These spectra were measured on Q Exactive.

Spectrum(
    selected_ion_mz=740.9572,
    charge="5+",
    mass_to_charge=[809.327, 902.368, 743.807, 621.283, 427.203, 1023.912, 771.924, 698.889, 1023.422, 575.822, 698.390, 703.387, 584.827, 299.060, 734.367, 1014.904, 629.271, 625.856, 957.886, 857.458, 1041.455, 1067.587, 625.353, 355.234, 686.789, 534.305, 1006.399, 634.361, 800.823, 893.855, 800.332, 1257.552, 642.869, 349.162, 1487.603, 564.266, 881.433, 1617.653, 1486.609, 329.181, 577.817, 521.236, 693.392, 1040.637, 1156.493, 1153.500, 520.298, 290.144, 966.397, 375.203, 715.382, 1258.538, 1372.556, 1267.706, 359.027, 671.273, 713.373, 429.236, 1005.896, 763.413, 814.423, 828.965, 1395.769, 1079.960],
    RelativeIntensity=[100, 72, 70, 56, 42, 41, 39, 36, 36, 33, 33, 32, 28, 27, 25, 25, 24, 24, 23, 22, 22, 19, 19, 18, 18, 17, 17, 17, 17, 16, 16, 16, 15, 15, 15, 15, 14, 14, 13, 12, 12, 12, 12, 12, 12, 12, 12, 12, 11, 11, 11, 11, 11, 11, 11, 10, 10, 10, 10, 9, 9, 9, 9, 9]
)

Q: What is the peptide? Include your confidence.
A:
- IQLPHNPGPITVQFINQWMNDTDC[Carbamidomethyl]FLGHHDR 0.99

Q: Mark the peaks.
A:
y2	290.144
y3	427.203
y4	564.266
y5	621.283
y6	734.367
y7	881.433
y8	1041.455
y8(2+)	521.236
y9	1156.493
y10	1257.552
y10(2+)	629.271
y11	1372.556
y11(2+)	686.789
y12	1486.609
y12(2+)	743.807
y13	1617.653
y13(2+)	809.327
y14(2+)	902.368
y15(2+)	966.397
y16(2+)	1023.422
y17(2+)	1079.960
y18(2+)	1153.500
b3	355.234
b6	703.387
b8	857.458
b8(2+)	429.236
b10	1067.587
b10(2+)	534.305
b11(2+)	584.827
b12	1267.706
b12(2+)	634.361
b13	1395.769
b13(2+)	698.390
b14(2+)	771.924
y13-H2O(2+)	800.332
y13-NH3(2+)	800.823
y14-NH3(2+)	893.855
y15-NH3(2+)	957.886
y16-NH3(2+)	1014.904
y20-NH3(2+)	1258.538
b11-H2O(2+)	575.822
b12-H2O(2+)	625.353
b12-NH3(2+)	625.856
b14-NH3(2+)	763.413
TVQ internal	329.181
PHN internal	349.162
VQF internal	375.203
b13(2+) isotope	698.889
y16(2+) isotope	1023.912
y12 isotope	1487.603

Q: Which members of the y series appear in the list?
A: y2, y3, y4, y5, y6, y7, y8, y9, y10, y11, y12, y13, y14, y15, y16, y17 and y18.